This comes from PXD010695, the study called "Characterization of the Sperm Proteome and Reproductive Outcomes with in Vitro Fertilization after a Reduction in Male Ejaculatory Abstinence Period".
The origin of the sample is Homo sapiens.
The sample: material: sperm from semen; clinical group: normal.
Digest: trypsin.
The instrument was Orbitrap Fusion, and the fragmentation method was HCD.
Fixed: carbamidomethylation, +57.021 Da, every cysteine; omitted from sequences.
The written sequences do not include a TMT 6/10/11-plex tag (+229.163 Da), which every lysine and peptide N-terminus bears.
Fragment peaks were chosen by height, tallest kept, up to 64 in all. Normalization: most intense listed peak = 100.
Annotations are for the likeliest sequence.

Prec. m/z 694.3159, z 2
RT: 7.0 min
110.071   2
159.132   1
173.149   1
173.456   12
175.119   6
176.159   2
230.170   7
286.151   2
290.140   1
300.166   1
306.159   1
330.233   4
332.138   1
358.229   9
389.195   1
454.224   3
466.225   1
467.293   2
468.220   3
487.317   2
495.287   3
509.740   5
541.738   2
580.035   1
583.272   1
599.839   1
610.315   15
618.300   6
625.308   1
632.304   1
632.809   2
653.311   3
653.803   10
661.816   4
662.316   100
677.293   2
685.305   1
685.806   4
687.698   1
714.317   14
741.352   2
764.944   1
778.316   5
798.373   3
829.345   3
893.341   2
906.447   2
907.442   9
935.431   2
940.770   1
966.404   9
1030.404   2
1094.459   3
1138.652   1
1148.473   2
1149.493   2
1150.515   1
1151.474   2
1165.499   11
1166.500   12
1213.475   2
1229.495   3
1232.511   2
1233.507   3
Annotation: 110.071 is imm(H); 175.119 is y1; 230.170 is tag ion; 306.159 is y2; 330.233 is a1; 358.229 is b1; 389.195 is y3-64; 467.293 is a2; 468.220 is b6^2+; 495.287 is b2; 541.738 is b7^2+; 583.272 is y5-64; 610.315 is b3; 662.316 is precursor-64^2+; 685.305 is precursor-18^2+; 685.806 is precursor-17^2+; 714.317 is y6-64; 741.352 is b4; 778.316 is y6; 798.373 is b5; 829.345 is y7-64; 893.341 is y7; 907.442 is a6; 935.431 is b6; 966.404 is y8-64; 1030.404 is y8
Peptide matches:
  QHDMGHM(+15.99)MR, probability 99%
Molecular formula: C52[13C]4H91N18[15N]O16S3; Calculated mass: 1386.6158 Da; Mass error: +1.1 ppm; Share of listed intensity explained: 65%; Cleavages seen: 8 of 8; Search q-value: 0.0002; From protein: Fibronectin (FN1, P02751); Species: Homo sapiens; Observed mass: 1386.617 Da; Order not fixed by the main ion series: none